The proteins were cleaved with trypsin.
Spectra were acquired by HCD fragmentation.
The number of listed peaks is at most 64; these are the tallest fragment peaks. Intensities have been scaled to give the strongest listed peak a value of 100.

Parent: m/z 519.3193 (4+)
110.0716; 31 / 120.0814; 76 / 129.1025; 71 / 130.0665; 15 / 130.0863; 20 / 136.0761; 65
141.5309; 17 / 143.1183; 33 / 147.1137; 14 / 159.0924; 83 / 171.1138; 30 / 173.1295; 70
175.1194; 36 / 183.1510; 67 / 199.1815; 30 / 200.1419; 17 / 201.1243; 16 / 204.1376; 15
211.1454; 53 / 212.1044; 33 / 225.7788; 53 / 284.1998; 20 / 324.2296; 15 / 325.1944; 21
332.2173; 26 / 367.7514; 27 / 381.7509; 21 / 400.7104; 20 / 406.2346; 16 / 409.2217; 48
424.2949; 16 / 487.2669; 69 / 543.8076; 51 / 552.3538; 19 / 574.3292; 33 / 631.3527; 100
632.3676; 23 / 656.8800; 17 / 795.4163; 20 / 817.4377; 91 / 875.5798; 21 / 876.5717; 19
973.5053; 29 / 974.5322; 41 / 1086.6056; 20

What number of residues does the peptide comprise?
The peptide is 20 residues long.

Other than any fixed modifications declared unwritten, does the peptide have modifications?
Nope.

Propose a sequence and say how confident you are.
- LPNIKVPLILGVWGGKGQGK: 99%

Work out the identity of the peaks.
- y1, 147.1137
- y2, 204.1376
- y6, 574.3292
- y7, 631.3527
- y8, 817.4377
- y8(2+), 409.2217
- y10, 973.5053
- y10(2+), 487.2669
- y11, 1086.6056
- y11(2+), 543.8076
- y13(2+), 656.8800
- b2, 211.1454
- b3, 325.1944
- b7(2+), 381.7509
- b8, 875.5798
- y1-H2O, 129.1025
- y1-NH3, 130.0863
- y8-NH3(2+), 400.7104
- a2, 183.1510
- int(LG-CO), 143.1183
- int(LG), 171.1138
- int(PN), 212.1044
- int(ILG), 284.1998
- int(PLI), 324.2296
- int(PNIKV), 552.3538
- immonium W, 159.0924

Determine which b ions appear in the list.
b2, b3, b7 and b8.

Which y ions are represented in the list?
y1, y2, y6, y7, y8, y10, y11 and y13.

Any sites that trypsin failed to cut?
It contains 2, located after K5 and K16.

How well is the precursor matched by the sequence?
Calculated m/z: 519.3188; error: +0.9 ppm.